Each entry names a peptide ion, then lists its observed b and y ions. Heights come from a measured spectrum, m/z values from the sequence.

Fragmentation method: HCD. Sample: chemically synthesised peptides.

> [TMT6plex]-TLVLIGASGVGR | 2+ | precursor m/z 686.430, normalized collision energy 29
175.119 / 25 y1
232.140 / 3 y2
331.218 / 68 b1
388.230 / 5 y4
444.302 / 64 b2
475.262 / 14 y5
543.370 / 98 b3
546.299 / 12 y6
603.321 / 84 y7
656.454 / 88 b4
716.405 / 71 y8
769.539 / 75 b5
826.560 / 20 b6
829.489 / 100 y9
897.597 / 22 b7
928.557 / 66 y10
984.629 / 15 b8
1041.651 / 73 b9
1140.719 / 13 b10
1197.740 / 11 b11

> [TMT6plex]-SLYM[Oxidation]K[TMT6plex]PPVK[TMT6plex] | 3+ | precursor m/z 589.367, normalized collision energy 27
317.202 / 19 b1
335.228 / 22 y4²⁺
376.276 / 32 y1
430.286 / 13 b2
475.344 / 3 y2
513.857 / 20 y5²⁺
549.325 / 100 b5²⁺
572.397 / 23 y3
587.375 / 10 y6²⁺
593.350 / 18 b3
597.852 / 6 b6²⁺
668.907 / 8 y7²⁺
669.450 / 78 y4
695.912 / 8 b8²⁺
725.449 / 7 y8²⁺
740.385 / 4 b4

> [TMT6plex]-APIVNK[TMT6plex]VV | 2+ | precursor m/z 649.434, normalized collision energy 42
301.207 / 100 b1
398.260 / 13 b2
511.344 / 28 b3
541.360 / 17 b6²⁺
574.413 / 16 y3
590.895 / 6 b7²⁺
610.413 / 17 b4
688.456 / 32 y4
724.456 / 15 b5
787.524 / 26 y5
900.608 / 6 y6
997.661 / 48 y7

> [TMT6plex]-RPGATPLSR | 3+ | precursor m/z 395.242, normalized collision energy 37
175.119 / 70 y1
193.639 / 15 b1²⁺
236.648 / 38 y4²⁺
262.151 / 19 y2
270.676 / 7 b3²⁺
306.195 / 5 b4²⁺
356.719 / 65 b5²⁺
375.235 / 37 y3
399.727 / 5 y8²⁺
405.245 / 14 b6²⁺
461.787 / 18 b7²⁺
472.288 / 100 y4
505.303 / 14 b8²⁺
573.336 / 10 y5
644.373 / 7 y6
701.394 / 10 y7
798.447 / 30 y8

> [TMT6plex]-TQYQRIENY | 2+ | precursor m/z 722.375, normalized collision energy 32
182.081 / 10 y1
296.124 / 9 y2
331.218 / 36 b1
453.753 / 51 b5²⁺
459.276 / 39 b2
574.817 / 100 b7²⁺
622.340 / 43 b3
631.838 / 72 b8²⁺
694.352 / 13 y5
750.398 / 25 b4
822.410 / 12 y6
985.474 / 30 y7
1113.532 / 51 y8
1148.626 / 12 b7

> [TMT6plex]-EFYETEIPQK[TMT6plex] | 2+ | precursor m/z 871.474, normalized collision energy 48
359.213 / 100 b1
376.276 / 35 y1
504.334 / 9 y2
506.281 / 41 b2
601.387 / 27 y3
669.345 / 18 b3
714.471 / 2 y4
798.387 / 23 b4
899.435 / 9 b5
1028.477 / 5 b6

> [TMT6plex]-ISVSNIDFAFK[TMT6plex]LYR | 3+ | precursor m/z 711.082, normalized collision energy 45
175.119 / 94 y1
338.182 / 12 y2
343.254 / 90 b1
430.286 / 100 b2
451.266 / 18 y3
529.355 / 53 b3
587.353 / 21 y7²⁺
616.387 / 51 b4
730.430 / 75 b5
808.524 / 16 y4
843.514 / 9 b6
955.593 / 11 y5
958.541 / 50 b7
1026.630 / 16 y6
1105.609 / 7 b8
1173.698 / 34 y7
1288.725 / 22 y8
1602.884 / 7 y11

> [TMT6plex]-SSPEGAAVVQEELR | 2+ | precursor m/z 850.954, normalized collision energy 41
175.119 / 100 y1
288.203 / 88 y2
317.202 / 89 b1
404.234 / 57 b2
417.246 / 27 y3
546.288 / 9 y4
630.330 / 20 b4
674.347 / 9 y5
687.351 / 34 b5
758.388 / 50 b6
773.415 / 11 y6
829.425 / 70 b7
872.484 / 6 y7
928.494 / 29 b8
943.521 / 8 y8
1014.558 / 5 y9
1027.562 / 9 b9
1071.579 / 22 y10
1155.621 / 2 b10
1200.622 / 5 y11
1284.663 / 1 b11
1297.675 / 17 y12
1384.707 / 5 y13
1526.790 / 4 b13

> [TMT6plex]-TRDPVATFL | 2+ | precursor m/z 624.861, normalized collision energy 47
132.102 / 38 y1
279.170 / 72 y2
331.218 / 41 b1
350.203 / 69 b4²⁺
399.737 / 100 b5²⁺
435.256 / 62 b6²⁺
485.780 / 14 b7²⁺
487.319 / 45 b2
559.314 / 3 b8²⁺
602.346 / 72 b3
699.399 / 10 b4
798.467 / 21 b5
869.504 / 14 b6
970.552 / 3 b7

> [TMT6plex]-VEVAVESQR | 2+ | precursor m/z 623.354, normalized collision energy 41
175.119 / 74 y1
303.178 / 8 y2
329.239 / 31 b1
390.210 / 46 y3
458.281 / 60 b2
519.252 / 7 y4
557.350 / 49 b3
618.321 / 8 y5
628.387 / 100 b4
689.358 / 18 y6
727.455 / 41 b5
788.426 / 27 y7
856.498 / 25 b6
917.469 / 30 y8
943.530 / 6 b7